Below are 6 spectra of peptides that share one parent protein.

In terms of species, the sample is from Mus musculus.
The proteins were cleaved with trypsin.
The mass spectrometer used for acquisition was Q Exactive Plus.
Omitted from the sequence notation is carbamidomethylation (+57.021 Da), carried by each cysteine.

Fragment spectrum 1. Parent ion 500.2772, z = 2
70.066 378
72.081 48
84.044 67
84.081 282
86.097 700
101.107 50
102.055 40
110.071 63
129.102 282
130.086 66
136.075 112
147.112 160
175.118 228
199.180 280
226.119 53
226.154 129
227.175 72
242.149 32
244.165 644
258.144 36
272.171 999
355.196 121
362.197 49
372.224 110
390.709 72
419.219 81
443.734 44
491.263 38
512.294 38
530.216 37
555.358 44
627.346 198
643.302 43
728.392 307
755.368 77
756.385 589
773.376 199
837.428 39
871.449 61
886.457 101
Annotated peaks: 147.112 -> y1 | 244.165 -> y2 | 773.376 -> y6 | 886.457 -> y7 | 443.734 -> y7(2+) | 227.175 -> b2 | 627.346 -> b5 | 756.385 -> b6 | 129.102 -> y1-H2O | 130.086 -> y1-NH3 | 226.154 -> y2-H2O | 355.196 -> y3-H2O | 755.368 -> y6-H2O | 199.180 -> a2 | 728.392 -> a6 | 530.216 -> int(ERDE) | 70.066 -> imm. P | 84.044 -> imm. E-H2O | 84.081 -> imm. K-NH3 | 86.097 -> imm. L/I | 101.107 -> imm. K | 102.055 -> imm. E
Candidate peptides:
- LIERDEPK: confident

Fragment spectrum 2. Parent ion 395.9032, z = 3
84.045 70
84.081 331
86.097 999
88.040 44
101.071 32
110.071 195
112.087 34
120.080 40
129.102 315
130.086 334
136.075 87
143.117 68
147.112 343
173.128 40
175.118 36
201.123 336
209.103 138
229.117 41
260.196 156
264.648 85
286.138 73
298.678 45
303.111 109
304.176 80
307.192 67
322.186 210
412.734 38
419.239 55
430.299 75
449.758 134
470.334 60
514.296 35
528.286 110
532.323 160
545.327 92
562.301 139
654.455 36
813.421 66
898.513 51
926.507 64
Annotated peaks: 147.112 -> y1 | 260.196 -> y2 | 430.299 -> y4 | 545.327 -> y5 | 528.286 -> b4 | 264.648 -> b4(2+) | 813.421 -> b7 | 926.507 -> b8 | 129.102 -> y1-H2O | 130.086 -> y1-NH3 | 898.513 -> a8 | 201.123 -> int(DL-CO) | 229.117 -> int(DL) | 286.138 -> int(LDG) | 84.045 -> imm. Q-NH3 | 84.081 -> imm. K-NH3 | 86.097 -> imm. L/I | 88.040 -> imm. D | 101.071 -> imm. Q | 112.087 -> imm. R-NH3
Candidate peptides:
- RKQDLDGLIK: confident

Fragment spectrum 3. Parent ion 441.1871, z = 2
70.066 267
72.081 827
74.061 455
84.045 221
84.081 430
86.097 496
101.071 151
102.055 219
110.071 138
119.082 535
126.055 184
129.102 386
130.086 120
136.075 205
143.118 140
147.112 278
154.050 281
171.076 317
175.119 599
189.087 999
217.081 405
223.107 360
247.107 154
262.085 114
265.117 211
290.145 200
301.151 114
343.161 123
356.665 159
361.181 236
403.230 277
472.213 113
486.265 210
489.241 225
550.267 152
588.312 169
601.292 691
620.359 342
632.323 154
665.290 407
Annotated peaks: 175.119 -> y1 | 290.145 -> y2 | 403.230 -> y3 | 550.267 -> y4 | 665.290 -> y5 | 217.081 -> b2 | 486.265 -> y4-CH4SO | 601.292 -> y5-CH4SO | 189.087 -> a2 | 84.045 -> imm. E-H2O | 86.097 -> imm. L/I | 102.055 -> imm. E
Candidate peptides:
- SEDM(+15.99)LDR: confident

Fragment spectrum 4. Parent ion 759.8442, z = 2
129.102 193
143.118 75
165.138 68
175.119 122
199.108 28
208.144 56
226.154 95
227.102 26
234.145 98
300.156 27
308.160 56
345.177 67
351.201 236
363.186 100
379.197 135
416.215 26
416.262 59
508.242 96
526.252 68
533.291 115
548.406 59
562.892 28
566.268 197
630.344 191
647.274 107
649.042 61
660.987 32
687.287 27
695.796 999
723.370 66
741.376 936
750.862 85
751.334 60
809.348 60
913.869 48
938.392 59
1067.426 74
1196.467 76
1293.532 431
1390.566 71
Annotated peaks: 175.119 -> y1 | 566.268 -> y5 | 809.348 -> y7 | 938.392 -> y8 | 1067.426 -> y9 | 1196.467 -> y10 | 1293.532 -> y11 | 647.274 -> y11(2+) | 1390.566 -> y12 | 695.796 -> y12(2+) | 226.154 -> b2 | 687.287 -> y12-NH3(2+) | 208.144 -> b2-H2O | 751.334 -> p-NH3(2+) | 199.108 -> int(PE-CO) | 227.102 -> int(PE)
Candidate peptides:
- KPPEEEQDGNYGR: confident

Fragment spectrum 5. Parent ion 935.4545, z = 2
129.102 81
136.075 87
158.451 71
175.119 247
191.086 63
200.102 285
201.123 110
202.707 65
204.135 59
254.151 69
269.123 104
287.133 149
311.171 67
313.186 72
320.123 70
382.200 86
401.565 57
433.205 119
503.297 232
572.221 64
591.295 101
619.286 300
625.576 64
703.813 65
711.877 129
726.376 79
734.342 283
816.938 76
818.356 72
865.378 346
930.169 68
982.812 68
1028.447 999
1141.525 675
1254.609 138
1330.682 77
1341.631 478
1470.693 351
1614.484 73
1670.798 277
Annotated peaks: 175.119 -> y1 | 734.342 -> y6 | 865.378 -> y7 | 1028.447 -> y8 | 1141.525 -> y9 | 1254.609 -> y10 | 1341.631 -> y11 | 1470.693 -> y12 | 1670.798 -> y14 | 200.102 -> b2 | 287.133 -> b3 | 269.123 -> b3-H2O | 201.123 -> int(SL) | 136.075 -> imm. Y
Candidate peptides:
- AQSLESLIYMNTQTDR: confident

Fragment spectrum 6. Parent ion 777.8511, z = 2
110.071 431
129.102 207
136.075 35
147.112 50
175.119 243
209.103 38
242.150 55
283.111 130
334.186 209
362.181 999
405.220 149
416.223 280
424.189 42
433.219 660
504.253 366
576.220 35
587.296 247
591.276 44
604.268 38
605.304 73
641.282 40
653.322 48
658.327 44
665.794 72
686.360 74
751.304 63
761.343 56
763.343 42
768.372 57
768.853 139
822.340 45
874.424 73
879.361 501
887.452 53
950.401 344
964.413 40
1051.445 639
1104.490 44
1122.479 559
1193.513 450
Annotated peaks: 175.119 -> y1 | 591.276 -> y5 | 751.304 -> y6 | 822.340 -> y7 | 879.361 -> y8 | 950.401 -> y9 | 1051.445 -> y10 | 1122.479 -> y11 | 1193.513 -> y12 | 665.794 -> y13(2+) | 362.181 -> b3 | 433.219 -> b4 | 504.253 -> b5 | 605.304 -> b6 | 587.296 -> b6-H2O | 658.327 -> b7-H2O | 334.186 -> a3 | 768.853 -> p-H2O(2+) | 209.103 -> int(HA) | 110.071 -> imm. H
Candidate peptides:
- (-17.03)-QIHAATAGACGETER: confident

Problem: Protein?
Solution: Sciellin (Scel, Q9EQG3).

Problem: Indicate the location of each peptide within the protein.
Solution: KPPEEEQDGNYGR (47-59), LIERDEPK (75-82), SEDMLDR (90-96), QIHAATAGACGETER (185-199), AQSLESLIYMNTQTDR (262-277), RKQDLDGLIK (320-329).

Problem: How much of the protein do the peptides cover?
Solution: Sequence coverage: 69/652 residues, 11%.